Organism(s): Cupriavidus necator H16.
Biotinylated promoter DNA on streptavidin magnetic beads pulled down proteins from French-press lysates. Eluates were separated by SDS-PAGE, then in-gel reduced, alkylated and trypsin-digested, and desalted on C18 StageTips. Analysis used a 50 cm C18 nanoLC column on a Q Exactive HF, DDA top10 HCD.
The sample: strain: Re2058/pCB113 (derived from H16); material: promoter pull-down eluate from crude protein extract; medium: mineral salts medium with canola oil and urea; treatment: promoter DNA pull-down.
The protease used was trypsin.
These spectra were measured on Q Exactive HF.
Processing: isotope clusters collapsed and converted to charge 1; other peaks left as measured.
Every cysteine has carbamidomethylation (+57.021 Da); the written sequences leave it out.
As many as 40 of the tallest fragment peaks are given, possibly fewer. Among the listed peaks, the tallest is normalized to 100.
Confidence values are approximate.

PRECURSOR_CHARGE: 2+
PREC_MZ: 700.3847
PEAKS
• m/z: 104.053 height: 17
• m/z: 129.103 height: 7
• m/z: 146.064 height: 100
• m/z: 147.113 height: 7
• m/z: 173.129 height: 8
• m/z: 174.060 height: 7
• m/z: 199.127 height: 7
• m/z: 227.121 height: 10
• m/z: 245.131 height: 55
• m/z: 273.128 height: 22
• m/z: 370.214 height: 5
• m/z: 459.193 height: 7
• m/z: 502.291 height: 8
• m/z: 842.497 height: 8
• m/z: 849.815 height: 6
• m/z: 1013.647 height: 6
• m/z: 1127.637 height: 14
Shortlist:
#1 [Delta:H(2)C(2)]-M[Oxidation]VEGVNILANAVK [0.85]
#2 another sequence or form [0.15]
Theoretical neutral mass: 1398.7541 Da | Mass error: +0.5 ppm | Share of listed intensity explained: 86% | Backbone bonds with an ion: 6 of 12 | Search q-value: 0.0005 | From protein: Chaperonin GroEL (groEL, Q0KDR7) | Residues: 16-28 | Order not shown by the fragments: E3-G4, N6-L8, A9-V12
Fragment matches: a1 at 146.06, a2 at 245.13, b2 at 273.13, Imm-M at 104.05, y11 at 1127.64, y8 at 842.50, y5 at 502.29, b4 at 459.19, y1 at 147.11, b1 at 174.06, y1-H2O at 129.10